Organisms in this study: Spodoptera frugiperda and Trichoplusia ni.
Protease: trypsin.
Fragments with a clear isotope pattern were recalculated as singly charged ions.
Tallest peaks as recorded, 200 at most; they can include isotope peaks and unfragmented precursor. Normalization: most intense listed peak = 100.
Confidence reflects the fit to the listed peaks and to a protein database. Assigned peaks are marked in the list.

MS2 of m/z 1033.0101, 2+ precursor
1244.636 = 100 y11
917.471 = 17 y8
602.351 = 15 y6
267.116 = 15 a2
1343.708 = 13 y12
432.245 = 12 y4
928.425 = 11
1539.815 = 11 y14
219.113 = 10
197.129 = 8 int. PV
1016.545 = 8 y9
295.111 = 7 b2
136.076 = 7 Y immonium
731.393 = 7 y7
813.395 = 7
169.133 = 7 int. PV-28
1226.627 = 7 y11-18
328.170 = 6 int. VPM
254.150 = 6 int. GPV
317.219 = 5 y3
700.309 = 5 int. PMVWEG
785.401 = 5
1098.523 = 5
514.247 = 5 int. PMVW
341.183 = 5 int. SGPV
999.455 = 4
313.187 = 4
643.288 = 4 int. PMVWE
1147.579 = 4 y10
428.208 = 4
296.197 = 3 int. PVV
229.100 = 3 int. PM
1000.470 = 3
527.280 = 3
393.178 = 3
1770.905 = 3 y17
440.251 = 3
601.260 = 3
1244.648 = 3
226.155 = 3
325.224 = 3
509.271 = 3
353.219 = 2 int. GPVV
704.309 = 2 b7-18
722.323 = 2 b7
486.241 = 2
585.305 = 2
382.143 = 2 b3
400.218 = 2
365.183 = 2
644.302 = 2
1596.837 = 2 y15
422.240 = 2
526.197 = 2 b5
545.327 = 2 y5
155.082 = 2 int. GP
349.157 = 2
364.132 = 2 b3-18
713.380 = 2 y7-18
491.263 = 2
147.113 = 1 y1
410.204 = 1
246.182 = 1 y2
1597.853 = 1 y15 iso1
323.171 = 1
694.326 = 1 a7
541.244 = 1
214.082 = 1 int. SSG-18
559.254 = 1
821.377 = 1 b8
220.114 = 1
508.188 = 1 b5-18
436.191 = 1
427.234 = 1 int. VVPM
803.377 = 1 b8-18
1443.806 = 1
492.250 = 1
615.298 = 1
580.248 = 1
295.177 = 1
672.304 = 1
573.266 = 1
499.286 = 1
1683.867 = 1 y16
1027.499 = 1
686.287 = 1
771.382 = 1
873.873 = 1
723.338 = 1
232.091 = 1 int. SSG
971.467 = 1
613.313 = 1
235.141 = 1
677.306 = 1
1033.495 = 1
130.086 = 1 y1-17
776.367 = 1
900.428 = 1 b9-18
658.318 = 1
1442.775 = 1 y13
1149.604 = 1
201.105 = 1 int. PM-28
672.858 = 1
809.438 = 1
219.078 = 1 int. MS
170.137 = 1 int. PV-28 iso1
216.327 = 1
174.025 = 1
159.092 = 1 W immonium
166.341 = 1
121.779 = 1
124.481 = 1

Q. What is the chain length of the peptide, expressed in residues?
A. Peptide length = 19 residues.

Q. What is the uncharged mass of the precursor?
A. 2064.006 Da; that is (m/z − 1.00728) times 2.

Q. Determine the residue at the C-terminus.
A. Lysine, written K.

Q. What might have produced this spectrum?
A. YMSSGPVVPMVWEGLN[Deamidated]AVK (99%)

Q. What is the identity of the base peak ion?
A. Ion y11 is the peak at m/z 1244.636: the last 11 residues (PMVWEGLNAVK), charge 1+.

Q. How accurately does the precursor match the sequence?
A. The m/z calculates to 1033.0103, so the error is -0.2 ppm.